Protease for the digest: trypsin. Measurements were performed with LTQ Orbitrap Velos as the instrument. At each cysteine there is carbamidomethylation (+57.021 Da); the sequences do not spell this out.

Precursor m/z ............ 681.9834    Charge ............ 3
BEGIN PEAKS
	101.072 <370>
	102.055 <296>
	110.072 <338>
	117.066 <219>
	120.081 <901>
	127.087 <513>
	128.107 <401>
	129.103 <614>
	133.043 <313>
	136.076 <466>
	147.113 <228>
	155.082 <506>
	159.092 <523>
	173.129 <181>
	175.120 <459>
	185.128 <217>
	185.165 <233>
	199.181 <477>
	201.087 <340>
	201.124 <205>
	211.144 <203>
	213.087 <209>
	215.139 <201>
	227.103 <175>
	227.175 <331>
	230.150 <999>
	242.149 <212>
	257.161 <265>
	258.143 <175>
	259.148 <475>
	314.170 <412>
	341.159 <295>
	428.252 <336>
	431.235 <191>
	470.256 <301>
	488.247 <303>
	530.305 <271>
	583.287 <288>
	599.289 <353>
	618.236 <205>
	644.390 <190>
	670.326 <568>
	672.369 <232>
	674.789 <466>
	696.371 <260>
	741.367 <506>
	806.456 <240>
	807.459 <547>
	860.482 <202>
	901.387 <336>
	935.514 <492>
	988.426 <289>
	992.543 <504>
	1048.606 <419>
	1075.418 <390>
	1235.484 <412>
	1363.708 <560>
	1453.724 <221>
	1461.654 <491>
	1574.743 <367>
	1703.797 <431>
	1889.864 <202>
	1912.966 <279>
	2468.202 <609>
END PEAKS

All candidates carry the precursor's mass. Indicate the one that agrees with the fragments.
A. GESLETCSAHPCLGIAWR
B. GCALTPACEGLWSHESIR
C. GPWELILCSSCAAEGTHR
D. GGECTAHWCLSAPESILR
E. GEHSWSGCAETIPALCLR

C, i.e. GPWELILCSSCAAEGTHR. How many b and y ions does each candidate match? 1 for A, 1 for B, 16 for C, 1 for D and 1 for E.

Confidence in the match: confident
Fragment ions:
imm E: 102.055
imm H: 110.072
a2: 127.087
imm C(cam): 133.043
b2: 155.082
imm W: 159.092
y1: 175.120
b3: 341.159
b5: 583.287
y5: 599.289
y6: 670.326
y12²⁺: 674.789
b6: 696.371
y7: 741.367
y8: 901.387
y9: 988.426
y11: 1235.484
y13: 1461.654
y14: 1574.743
y15: 1703.797
y16: 1889.864